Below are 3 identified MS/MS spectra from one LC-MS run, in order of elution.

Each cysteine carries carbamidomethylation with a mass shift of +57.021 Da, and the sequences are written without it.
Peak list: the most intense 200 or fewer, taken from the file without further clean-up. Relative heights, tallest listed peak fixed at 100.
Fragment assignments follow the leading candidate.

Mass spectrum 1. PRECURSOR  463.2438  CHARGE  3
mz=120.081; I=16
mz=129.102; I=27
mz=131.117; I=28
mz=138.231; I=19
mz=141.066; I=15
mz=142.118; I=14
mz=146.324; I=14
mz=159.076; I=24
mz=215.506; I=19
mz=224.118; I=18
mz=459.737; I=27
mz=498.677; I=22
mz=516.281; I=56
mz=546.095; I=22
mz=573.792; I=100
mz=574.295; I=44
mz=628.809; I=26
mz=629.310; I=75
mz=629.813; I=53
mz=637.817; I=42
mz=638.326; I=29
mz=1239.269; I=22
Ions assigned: 459.737 = y7^2, 516.281 = y8^2, 573.792 = y9^2, 637.817 = y10^2, 628.809 = y10-H2O^2, 629.310 = y10-NH3^2, 574.295 = y9^2 13C, 629.813 = y10-NH3^2 13C
Top candidate: LQDIEERISER (prob. 0.90)
Calculated mass: 1386.7103 Da
Matched intensity: 59%
Bond coverage: 4 of 10
Taxon: Homo sapiens

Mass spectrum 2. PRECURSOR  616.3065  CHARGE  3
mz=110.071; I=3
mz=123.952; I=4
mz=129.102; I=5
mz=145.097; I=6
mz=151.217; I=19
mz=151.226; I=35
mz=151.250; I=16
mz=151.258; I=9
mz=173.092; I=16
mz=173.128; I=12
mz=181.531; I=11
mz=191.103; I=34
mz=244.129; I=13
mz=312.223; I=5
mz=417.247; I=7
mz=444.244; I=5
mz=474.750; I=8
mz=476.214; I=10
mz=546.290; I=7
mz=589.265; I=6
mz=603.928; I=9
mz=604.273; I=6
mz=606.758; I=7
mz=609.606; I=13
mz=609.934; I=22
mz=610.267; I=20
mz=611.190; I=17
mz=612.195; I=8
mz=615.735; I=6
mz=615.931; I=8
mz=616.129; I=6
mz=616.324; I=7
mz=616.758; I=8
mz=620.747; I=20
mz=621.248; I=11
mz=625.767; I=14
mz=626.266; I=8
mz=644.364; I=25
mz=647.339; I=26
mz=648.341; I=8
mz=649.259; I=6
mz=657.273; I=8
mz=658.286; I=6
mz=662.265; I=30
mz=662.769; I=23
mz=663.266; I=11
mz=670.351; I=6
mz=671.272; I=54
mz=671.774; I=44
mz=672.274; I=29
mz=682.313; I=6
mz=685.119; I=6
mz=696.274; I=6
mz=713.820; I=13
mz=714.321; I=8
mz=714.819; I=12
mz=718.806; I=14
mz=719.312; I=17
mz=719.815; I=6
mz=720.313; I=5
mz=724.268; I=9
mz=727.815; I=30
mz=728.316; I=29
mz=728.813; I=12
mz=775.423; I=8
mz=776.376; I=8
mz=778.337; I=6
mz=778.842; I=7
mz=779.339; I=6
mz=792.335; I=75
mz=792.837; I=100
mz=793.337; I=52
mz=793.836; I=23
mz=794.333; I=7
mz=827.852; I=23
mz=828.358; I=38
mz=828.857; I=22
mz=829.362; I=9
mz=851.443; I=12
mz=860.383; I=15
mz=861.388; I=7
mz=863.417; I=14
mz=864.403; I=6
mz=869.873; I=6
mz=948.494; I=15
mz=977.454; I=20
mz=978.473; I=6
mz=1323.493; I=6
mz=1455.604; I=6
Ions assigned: 417.247 = y3, 546.290 = y4, 647.339 = y5, 776.376 = y6, 863.417 = y7, 977.454 = y8, 644.364 = b6, 173.128 = a2, 648.341 = y5 13C
Top candidate: SLKSLDPENSETELER (prob. 0.90)
Calculated mass: 1845.8956 Da
Matched intensity: 9%
Bond coverage: 7 of 15
Taxon: Homo sapiens

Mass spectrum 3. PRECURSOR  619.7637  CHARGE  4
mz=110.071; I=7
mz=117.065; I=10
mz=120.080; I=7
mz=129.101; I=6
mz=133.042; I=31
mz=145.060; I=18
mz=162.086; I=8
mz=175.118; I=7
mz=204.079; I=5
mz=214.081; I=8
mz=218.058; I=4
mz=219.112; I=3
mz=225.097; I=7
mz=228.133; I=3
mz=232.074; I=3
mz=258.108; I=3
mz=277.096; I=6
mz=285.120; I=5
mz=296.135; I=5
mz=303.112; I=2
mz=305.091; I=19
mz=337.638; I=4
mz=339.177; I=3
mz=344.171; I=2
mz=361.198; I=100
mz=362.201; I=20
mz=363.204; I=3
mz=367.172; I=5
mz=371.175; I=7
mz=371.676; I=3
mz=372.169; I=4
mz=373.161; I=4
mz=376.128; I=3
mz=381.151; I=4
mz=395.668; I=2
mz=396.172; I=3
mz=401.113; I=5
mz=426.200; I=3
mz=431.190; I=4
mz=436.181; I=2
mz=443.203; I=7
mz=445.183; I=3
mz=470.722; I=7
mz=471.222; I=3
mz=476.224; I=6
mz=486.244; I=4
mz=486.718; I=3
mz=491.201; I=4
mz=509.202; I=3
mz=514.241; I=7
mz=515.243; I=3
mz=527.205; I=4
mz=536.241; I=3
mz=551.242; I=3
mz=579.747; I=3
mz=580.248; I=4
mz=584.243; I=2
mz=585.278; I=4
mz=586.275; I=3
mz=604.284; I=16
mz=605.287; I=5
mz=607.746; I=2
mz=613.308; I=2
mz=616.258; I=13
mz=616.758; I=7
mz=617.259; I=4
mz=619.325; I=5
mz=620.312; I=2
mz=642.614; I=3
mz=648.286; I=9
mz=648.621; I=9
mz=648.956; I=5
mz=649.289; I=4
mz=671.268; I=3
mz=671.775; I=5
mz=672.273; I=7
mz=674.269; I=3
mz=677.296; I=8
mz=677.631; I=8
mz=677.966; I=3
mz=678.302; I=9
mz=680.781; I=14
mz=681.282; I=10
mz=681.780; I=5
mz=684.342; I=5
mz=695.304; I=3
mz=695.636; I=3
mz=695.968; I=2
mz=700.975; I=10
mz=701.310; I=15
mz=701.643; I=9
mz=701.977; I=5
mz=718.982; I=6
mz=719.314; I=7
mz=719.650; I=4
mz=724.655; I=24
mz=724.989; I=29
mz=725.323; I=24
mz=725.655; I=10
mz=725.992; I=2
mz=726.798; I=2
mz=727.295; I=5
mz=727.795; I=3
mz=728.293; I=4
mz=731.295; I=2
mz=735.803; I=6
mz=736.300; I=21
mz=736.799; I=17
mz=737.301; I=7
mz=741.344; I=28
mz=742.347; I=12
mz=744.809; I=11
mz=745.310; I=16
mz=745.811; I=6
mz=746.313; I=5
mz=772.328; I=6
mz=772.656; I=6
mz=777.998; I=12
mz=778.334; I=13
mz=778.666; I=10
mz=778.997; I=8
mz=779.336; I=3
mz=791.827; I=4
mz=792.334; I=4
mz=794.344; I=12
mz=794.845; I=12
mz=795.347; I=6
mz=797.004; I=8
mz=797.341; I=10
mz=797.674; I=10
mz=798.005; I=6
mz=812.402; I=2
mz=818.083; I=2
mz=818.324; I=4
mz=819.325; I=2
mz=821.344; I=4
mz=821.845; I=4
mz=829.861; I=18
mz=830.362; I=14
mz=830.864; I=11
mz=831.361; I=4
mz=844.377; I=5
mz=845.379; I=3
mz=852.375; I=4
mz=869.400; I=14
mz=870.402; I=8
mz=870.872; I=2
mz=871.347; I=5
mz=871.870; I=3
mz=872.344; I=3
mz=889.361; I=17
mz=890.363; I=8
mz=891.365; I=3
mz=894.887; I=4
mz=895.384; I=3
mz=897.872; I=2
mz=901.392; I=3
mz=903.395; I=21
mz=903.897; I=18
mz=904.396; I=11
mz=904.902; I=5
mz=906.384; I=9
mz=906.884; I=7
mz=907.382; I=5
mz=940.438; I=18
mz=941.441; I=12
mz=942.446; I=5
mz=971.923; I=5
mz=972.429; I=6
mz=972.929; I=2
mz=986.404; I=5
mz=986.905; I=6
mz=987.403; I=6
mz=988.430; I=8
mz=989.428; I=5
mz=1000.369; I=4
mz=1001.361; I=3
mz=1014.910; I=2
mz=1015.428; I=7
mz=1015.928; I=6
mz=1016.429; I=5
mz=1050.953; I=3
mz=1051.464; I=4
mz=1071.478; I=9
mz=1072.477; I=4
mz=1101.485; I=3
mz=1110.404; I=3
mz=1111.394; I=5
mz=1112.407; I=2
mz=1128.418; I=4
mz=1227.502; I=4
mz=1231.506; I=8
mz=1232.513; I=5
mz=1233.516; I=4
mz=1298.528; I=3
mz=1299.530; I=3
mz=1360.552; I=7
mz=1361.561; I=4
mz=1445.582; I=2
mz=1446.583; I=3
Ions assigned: 175.118 = y1, 361.198 = y2, 476.224 = y3, 604.284 = y4, 741.344 = y5, 371.175 = y5^2, 869.400 = y6, 940.438 = y7, 470.722 = y7^2, 1071.478 = y8, 536.241 = y8^2, 1231.506 = y9, 616.258 = y9^2, 1360.552 = y10, 680.781 = y10^2, 744.809 = y11^2, 794.344 = y12^2, 829.861 = y13^2, 903.395 = y14^2, 971.923 = y15^2, 648.286 = y15^3, 677.296 = y16^3, 1050.953 = y17^2, 700.975 = y17^3, 724.655 = y18^3, 777.998 = y19^3, 797.004 = y20^3, 145.060 = b2, 305.091 = b3, 376.128 = b4, 818.324 = b8, 889.361 = b9, 445.183 = b9^2, 988.430 = b10, 344.171 = y2-NH3, 586.275 = y4-H2O, 852.375 = y6-NH3, 426.200 = y6-H2O^2, 607.746 = y9-NH3^2, 671.775 = y10-H2O^2, 735.803 = y11-H2O^2, 736.300 = y11-NH3^2, 821.344 = y13-NH3^2, 894.887 = y14-NH3^2, 871.347 = b9-H2O, 436.181 = b9-H2O^2, 117.065 = a2, 277.096 = a3, 204.079 = int CA-CO, 218.058 = int GC, 219.112 = int FA, 225.097 = int SH, 228.133 = int VQ, 232.074 = int CA, 258.108 = int QE, 296.135 = int ASH, 303.112 = int CAA, 367.172 = int AASH, 372.169 = int SHF, 381.151 = int HQD, 443.203 = int ASHF, 110.071 = imm. H, 120.080 = imm. F, 133.042 = imm. C(cam), 362.201 = y2 13C, 363.204 = y2 13C2, 371.676 = y5^2 13C, 471.222 = y7^2 13C, 605.287 = y4 13C, 616.758 = y9^2 13C, 617.259 = y9^2 13C2, 648.621 = y15^3 13C, 648.956 = y15^3 13C2, 649.289 = y15^3 13C3, 672.273 = y10-H2O^2 13C, 677.631 = y16^3 13C, 677.966 = y16^3 13C2, 681.282 = y10^2 13C, 681.780 = y10^2 13C2, 701.310 = y17^3 13C, 701.643 = y17^3 13C2, 701.977 = y17^3 13C3, 724.989 = y18^3 13C, 725.323 = y18^3 13C2, 725.655 = y18^3 13C3, 736.799 = y11-NH3^2 13C, 737.301 = y11-NH3^2 13C2, 742.347 = y5 13C, 745.310 = y11^2 13C, 745.811 = y11^2 13C2, 746.313 = y11^2 13C3, 778.334 = y19^3 13C, 778.666 = y19^3 13C2, 778.997 = y19^3 13C3, 794.845 = y12^2 13C, 795.347 = y12^2 13C2, 797.341 = y20^3 13C, 797.674 = y20^3 13C2, 798.005 = y20^3 13C3, 819.325 = b8 13C, 821.845 = y13-NH3^2 13C, 830.362 = y13^2 13C, 830.864 = y13^2 13C2, 831.361 = y13^2 13C3, 870.402 = y6 13C, 872.344 = b9-H2O 13C, 890.363 = b9 13C, 891.365 = b9 13C2, 895.384 = y14-NH3^2 13C, 903.897 = y14^2 13C, 904.396 = y14^2 13C2, 904.902 = y14^2 13C3, 941.441 = y7 13C, 942.446 = y7 13C2, 972.429 = y15^2 13C, 972.929 = y15^2 13C2, 989.428 = b10 13C, 1072.477 = y8 13C, 1232.513 = y9 13C, 1233.516 = y9 13C2, 1361.561 = y10 13C
Top candidate: SGCAASHFAVQECMAQHQDWR (prob. 0.99)
Calculated mass: 2475.0267 Da
Matched intensity: 78%
Bond coverage: 20 of 20
Taxon: Homo sapiens

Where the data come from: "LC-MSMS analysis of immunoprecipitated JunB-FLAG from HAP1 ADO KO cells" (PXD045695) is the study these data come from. Sample from Homo sapiens. Experimental condition: strain: HAP1; material: cells; genotype: ADO knockout, transfected with JUNB-FLAG plasmid; health: chronic myelogenous leukemia derived cell line; treatment: non-targeting control siRNA; dose: 25 nM siRNA; medium: IMDM; extract: JUNB-FLAG immunoprecipitation (Flag-Trap), Arg-C digest. The spectra come from Orbitrap Eclipse, and fragmentation was by HCD.